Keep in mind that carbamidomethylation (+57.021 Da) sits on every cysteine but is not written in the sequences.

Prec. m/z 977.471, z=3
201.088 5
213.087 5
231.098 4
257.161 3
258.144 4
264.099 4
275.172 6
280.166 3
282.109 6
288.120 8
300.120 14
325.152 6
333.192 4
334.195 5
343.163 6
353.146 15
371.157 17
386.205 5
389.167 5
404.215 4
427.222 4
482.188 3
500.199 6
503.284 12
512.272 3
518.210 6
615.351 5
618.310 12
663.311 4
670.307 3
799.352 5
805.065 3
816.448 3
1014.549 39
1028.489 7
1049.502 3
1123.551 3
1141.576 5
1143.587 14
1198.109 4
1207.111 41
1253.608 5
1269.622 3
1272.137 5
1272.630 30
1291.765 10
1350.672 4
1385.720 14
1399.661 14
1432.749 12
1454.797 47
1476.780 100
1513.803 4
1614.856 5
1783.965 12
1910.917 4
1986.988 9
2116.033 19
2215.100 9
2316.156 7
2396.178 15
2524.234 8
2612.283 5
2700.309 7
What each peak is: {"275.17": "y2 +QK", "404.22": "y3 +E", "503.28": "y4 +V", "618.31": "y5 +D", "816.45": "y7 +VV", "1014.55": "y9 +PT", "1143.59": "y10 +E", "1272.63": "y11 +E", "1385.72": "y12 +I", "1513.80": "y13 +K", "1614.86": "y14 +T", "1986.99": "y17 +NEE", "2116.03": "y18 +E", "2215.10": "y19 +V", "2316.16": "y20 +T", "1207.11": "y21++ +P", "2700.31": "y24 +SAE", "1350.67": "y24++", "231.10": "b2 +ET", "389.17": "b4 +SA", "518.21": "b5 +E", "257.16": "y2-H2O", "258.14": "y2-NH3", "386.21": "y3-H2O", "2396.18": "y21-NH3", "1198.11": "y21-H2O++", "2524.23": "y22-H2O", "213.09": "b2-H2O", "300.12": "b3-H2O", "371.16": "b4-H2O", "500.20": "b5-H2O", "201.09": "AE internal", "288.12": "SAE internal", "325.15": "VEN-H2O internal", "343.16": "VEN internal", "427.22": "EPTV internal", "512.27": "PTVVD internal", "670.31": "PTVENE internal"}
Top hit: ETSAEPTVENEETKIEEPTVVDVEQK
Confidence: 99%
Alternative assignments: none
Mods: none | Chemical formula: C123H200N30O52 | Calculated monoisotopic mass: 2929.3928 Da | Share of listed intensity explained: 56% | Cleavages seen: 18 of 25 | Protein match: AMP-activated protein kinase glycogen-binding domain-containing protein (SMACR_07073, A0A8S8ZLW7) | Order taken from the database: E1-T2, S3-A4, N10-E12, P18-T19, Q25-K26

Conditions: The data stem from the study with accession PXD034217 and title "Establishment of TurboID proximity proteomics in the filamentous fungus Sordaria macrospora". Sample from Sordaria macrospora. The sample: material: mycelium; medium: Sordaria Westergaard's medium with 50 nM biotin and 40 mg/L arginine; time: 4 days growth; treatment: biotin boost 10 µM, 30 min; extract: biotin affinity purification (Strep-Tactin). The protease here was trypsin. The instrument in this experiment was Q Exactive HF. Fragment m/z values are singly charged equivalents where a charge could be assigned, and as recorded otherwise.